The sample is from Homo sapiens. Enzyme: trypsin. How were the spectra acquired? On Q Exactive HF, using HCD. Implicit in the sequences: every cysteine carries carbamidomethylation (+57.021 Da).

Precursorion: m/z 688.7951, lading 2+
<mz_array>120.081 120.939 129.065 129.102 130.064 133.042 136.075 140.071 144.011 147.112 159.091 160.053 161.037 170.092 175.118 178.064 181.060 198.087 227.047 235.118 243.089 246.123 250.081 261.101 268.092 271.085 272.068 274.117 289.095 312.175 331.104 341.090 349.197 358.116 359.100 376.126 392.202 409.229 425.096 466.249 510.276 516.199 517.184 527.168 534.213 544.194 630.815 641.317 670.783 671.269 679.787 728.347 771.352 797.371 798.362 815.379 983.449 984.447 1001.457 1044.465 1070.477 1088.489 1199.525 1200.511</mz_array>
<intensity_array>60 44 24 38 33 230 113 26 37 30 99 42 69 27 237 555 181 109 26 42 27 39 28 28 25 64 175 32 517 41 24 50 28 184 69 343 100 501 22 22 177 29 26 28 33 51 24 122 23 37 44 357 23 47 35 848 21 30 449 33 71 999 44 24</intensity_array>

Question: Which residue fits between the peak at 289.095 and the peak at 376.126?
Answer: Between the peaks lies a gap of 87.031, matching serine (S), for which the residue mass is 87.032.

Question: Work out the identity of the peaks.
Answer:
175.12	y1 +R
312.18	y2 +H
409.23	y3 +P
510.28	y4 +T
641.32	y5 +M
728.35	y6 +S
815.38	y7 +S
1001.46	y8 +W
1088.49	y9 +S
289.10	b2 +CQ
376.13	b3 +S
392.20	y3-NH3
797.37	y7-H2O
983.45	y8-H2O
1070.48	y9-H2O
1199.53	y10-NH3
271.09	b2-H2O
272.07	b2-NH3
358.12	b3-H2O
359.10	b3-NH3
544.19	b4-H2O
133.04	a1
261.10	a2
679.79	parent-H2O²⁺
235.12	internal-PH
246.12	internal-SW-CO
274.12	internal-SW
159.09	imm W

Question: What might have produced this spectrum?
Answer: {"CQSWSSMTPHR": 0.99}

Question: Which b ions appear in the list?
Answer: b2 and b3.

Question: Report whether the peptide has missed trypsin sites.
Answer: The peptide contains none.

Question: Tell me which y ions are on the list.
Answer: y1, y2, y3, y4, y5, y6, y7, y8 and y9.

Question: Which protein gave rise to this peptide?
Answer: Plasminogen (PLG, P00747), residues 398 to 408 (shared; other genes: 1).